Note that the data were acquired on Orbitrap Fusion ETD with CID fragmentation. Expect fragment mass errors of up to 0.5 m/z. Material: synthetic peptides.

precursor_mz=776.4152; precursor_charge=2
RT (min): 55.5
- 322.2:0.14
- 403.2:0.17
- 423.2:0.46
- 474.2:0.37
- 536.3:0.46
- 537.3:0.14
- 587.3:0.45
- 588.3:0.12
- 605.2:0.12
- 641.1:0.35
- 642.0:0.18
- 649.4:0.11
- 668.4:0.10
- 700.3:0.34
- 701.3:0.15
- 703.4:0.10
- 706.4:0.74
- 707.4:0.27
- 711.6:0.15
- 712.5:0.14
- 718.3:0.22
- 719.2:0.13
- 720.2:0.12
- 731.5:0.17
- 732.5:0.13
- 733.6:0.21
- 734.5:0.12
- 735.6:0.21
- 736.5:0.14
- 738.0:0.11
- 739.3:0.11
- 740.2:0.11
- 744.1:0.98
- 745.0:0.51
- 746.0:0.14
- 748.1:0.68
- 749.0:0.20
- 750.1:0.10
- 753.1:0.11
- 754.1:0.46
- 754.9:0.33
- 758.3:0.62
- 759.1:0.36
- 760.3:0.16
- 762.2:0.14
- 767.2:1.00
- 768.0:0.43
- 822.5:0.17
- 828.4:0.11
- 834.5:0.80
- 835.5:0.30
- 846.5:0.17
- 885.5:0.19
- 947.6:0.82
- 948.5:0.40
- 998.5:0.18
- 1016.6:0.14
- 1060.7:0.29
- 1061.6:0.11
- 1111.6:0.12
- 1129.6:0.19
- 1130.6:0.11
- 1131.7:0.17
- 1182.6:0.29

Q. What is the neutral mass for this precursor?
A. From (m/z − 1.00728) × 2 we get 1550.816 Da.

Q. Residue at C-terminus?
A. Arginine, R.

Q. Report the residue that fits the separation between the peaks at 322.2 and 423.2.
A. Here the gap is 101.0, a match for threonine (T) with its residue mass of 101.0.

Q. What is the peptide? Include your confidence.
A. {"ESGM(ox)ALLQGLLTFR": 0.99}

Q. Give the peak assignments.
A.
322.2: y2
403.2: b4-H2O
423.2: y3
474.2: b5-H2O
536.3: y4
537.3: y4 isotope
587.3: b6-H2O
588.3: b6-H2O isotope
605.2: b6
649.4: y5
668.4: y12++
700.3: b7-H2O
701.3: b7-H2O isotope
706.4: y6
707.4: y6 isotope
718.3: b7
767.2: p-H2O++
828.4: b8-H2O
834.5: y7
835.5: y7 isotope
846.5: b8
885.5: b9-H2O
947.6: y8
948.5: y8 isotope
998.5: b10-H2O
1016.6: b10
1060.7: y9
1061.6: y9 isotope
1111.6: b11-H2O
1129.6: b11
1130.6: b11 isotope
1131.7: y10

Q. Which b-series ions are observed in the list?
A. b6, b7, b8, b10 and b11.

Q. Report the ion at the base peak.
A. m/z: 767.2 | Ion: p-H2O++ | Description: the whole peptide after loss of water